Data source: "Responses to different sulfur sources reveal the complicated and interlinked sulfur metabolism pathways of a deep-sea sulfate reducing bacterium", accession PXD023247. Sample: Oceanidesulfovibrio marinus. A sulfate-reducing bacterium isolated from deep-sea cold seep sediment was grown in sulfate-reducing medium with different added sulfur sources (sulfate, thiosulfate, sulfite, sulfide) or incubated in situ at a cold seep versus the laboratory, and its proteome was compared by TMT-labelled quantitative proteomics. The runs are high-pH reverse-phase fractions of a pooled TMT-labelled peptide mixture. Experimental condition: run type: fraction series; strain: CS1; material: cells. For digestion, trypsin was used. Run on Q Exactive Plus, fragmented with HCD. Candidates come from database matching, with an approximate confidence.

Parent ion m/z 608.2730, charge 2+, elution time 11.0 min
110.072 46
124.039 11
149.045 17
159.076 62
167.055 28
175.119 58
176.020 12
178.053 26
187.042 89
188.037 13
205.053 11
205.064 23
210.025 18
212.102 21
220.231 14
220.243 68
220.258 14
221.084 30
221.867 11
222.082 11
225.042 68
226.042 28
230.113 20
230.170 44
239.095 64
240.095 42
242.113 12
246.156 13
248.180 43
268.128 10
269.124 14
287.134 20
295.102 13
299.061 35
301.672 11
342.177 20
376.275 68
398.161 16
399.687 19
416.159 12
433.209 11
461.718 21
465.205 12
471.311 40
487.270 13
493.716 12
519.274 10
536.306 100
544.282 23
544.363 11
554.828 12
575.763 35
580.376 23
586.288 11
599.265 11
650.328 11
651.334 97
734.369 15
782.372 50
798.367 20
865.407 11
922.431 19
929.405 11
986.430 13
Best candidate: TGAGM(ox)MDC(cam)K(tmt) (confidence 0.75) / TGAGMM(ox)DC(cam)K(tmt) (confidence 0.20)
Taxon: Oceanidesulfovibrio marinus; Observed mass: 1214.531 Da
Peak identities for the leading candidate: 536.306: y2 | 651.334: y3 | 376.275: y1 | 159.076: b2 | 782.372: y4 | 230.170: cleaved tag | 212.102: b3-H2O | 461.718: y6-CH4SO++ | 230.113: b3 | 287.134: b4 | 922.431: y6-CH4SO | 269.124: b4-H2O | 986.430: y6 | 493.716: y6++ | 416.159: b5-H2O | 465.205: y5++ | 865.407: y5-CH4SO | 433.209: y5-CH4SO++ | 599.265: prec-H2O++ | 929.405: y5 | 519.274: y2-NH3